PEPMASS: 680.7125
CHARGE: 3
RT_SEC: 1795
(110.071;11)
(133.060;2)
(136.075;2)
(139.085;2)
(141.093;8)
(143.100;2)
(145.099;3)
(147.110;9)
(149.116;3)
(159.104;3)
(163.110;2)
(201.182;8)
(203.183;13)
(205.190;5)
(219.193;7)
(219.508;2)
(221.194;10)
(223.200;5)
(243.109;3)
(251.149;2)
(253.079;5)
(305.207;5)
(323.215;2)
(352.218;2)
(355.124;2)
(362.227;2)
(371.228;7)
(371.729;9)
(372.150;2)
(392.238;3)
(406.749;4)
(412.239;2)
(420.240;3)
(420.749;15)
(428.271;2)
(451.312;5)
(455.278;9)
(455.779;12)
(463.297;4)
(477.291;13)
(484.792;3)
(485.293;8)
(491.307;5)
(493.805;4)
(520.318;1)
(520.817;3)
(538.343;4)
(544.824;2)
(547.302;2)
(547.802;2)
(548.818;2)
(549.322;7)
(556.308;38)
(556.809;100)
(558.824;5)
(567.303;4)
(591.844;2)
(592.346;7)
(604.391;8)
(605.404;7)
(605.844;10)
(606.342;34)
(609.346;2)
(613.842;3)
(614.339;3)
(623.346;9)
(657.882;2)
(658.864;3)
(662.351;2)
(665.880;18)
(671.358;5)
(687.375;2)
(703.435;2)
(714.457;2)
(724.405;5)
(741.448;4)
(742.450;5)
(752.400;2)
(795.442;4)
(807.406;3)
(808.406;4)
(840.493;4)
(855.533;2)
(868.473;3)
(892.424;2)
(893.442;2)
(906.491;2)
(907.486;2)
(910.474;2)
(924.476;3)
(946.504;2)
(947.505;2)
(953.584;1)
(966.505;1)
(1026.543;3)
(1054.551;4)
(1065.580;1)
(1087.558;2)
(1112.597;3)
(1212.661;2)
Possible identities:
#1 (+304.21)-RLEHLYEAGESK(+304.21) - 0.99
Modified residues: an iTRAQ 8-plex tag on the N-terminus and an iTRAQ 8-plex tag on K12 | Precursor mass error: -5.1 ppm | Explained intensity: 17% | Bonds covered: 9 of 11 | Neutral mass: 2039.116 Da | Stretches of unproven order: R1-E3
Fragment assignments: immonium H = 110.071 | immonium Y = 136.075 | b3++ = 352.218 | b4-NH3++ = 412.239 | b4++ = 420.749 | y1 = 451.312 | b5++ = 477.291 | y2 = 538.343 | b6++ = 558.824 | b7-H2O++ = 614.339 | b7++ = 623.346 | b8++ = 658.864 | b9++ = 687.375 | b3 = 703.435 | y4 = 724.405 | y5 = 795.442 | b4 = 840.493 | y6-H2O = 906.491 | y6 = 924.476 | b5 = 953.584 | y7 = 1087.558

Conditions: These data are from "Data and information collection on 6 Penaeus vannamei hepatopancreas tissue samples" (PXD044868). Biological source: Penaeus vannamei. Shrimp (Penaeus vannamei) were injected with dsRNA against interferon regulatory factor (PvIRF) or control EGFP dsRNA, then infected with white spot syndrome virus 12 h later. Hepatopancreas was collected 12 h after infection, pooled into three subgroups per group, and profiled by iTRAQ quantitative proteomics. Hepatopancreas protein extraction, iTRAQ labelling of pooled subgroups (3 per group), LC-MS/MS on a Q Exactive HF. Conditions of this sample: material: hepatopancreas; treatment: white spot syndrome virus infection; time: 12 h post infection. The proteins were cleaved with trypsin. Data were collected on Q Exactive HF.